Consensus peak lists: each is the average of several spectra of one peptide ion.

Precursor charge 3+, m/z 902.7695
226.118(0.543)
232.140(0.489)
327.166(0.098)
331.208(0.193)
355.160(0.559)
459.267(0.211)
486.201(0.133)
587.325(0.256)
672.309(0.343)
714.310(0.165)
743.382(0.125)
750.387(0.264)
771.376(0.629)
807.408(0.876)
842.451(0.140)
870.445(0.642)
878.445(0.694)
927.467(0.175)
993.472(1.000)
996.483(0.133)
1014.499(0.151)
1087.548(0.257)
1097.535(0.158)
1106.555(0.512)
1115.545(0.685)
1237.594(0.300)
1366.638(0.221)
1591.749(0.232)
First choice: DRDWVVVGSTPQEMLDAGYQQVGR
ID confidence: firm
Mods: none
Source protein: Multifunctional CCA protein (cca, P06961)
Residues: 21-44
Taxon: Escherichia coli
Residues the ladder does not order: D1-V5, P11-Q12, G23-R24
Fragment assignments:
226.118(0.543) internal PQ
232.140(0.489) y2
327.166(0.098) internal TPQ
331.208(0.193) y3
355.160(0.559) internal PQE
459.267(0.211) y4
486.201(0.133) internal PQEM
587.325(0.256) y5
672.309(0.343) b5
714.310(0.165) internal PQEMLD
743.382(0.125) a6
750.387(0.264) y6
771.376(0.629) b6
807.408(0.876) y7
842.451(0.140) a7
870.445(0.642) b7
878.445(0.694) y8
927.467(0.175) b8
993.472(1.000) y9
996.483(0.133) b9-H2O
1014.499(0.151) b9
1087.548(0.257) a10
1097.535(0.158) b10-H2O
1106.555(0.512) y10
1115.545(0.685) b10
1237.594(0.300) y11
1366.638(0.221) y12
1591.749(0.232) y14

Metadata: Sample species: Escherichia coli. The method of fragmentation was HCD.